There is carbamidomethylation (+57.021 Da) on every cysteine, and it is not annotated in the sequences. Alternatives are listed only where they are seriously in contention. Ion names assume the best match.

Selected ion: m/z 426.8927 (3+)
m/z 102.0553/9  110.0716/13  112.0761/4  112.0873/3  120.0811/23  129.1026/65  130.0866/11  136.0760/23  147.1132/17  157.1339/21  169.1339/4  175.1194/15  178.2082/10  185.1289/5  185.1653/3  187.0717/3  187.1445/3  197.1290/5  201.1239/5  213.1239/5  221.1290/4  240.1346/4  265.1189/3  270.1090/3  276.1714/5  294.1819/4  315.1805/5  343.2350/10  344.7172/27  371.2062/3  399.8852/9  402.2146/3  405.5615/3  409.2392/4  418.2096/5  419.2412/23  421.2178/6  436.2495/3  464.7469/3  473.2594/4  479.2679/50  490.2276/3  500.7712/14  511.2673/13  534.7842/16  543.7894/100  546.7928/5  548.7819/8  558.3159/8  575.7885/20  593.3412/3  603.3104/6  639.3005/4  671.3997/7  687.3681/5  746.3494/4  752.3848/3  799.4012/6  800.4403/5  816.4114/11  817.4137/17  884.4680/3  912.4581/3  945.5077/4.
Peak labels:
- Imm-E, 102.0553
- Imm-R-NH3, 112.0873
- Imm-F, 120.0811
- y1, 175.1194
- b2-H2O, 240.1346
- y5 2+, 344.7172
- y3-NH3, 402.2146
- p-CH4SO 3+, 405.5615
- y6 2+, 409.2392
- y3, 419.2412
- p-NH3 3+, 421.2178
- y8-CH4SO 2+, 479.2679
- y8 2+, 511.2673
- y9-CH4SO 2+, 543.7894
- y4-NH3, 558.3159
- y9 2+, 575.7885
- y5-NH3, 671.3997
- y6-NH3, 800.4403
Interpretation: KEGM[Oxidation]ELRPFR [confident, 99%]
Formula: C55H91N17O16S | Error: +1.0 ppm | Explained intensity: 47% | Cleavages seen: 6 of 9 | Observed mass: 1277.656 Da | Order not fixed by the main ion series: G3-M4, L6-R7, P8-F9

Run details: The material is from Borreliella burgdorferi. Recorded for this sample: run type: fraction series; strain: B31-5A4; extract: total proteome, high pH reversed-phase fractionation; fraction: fraction 12.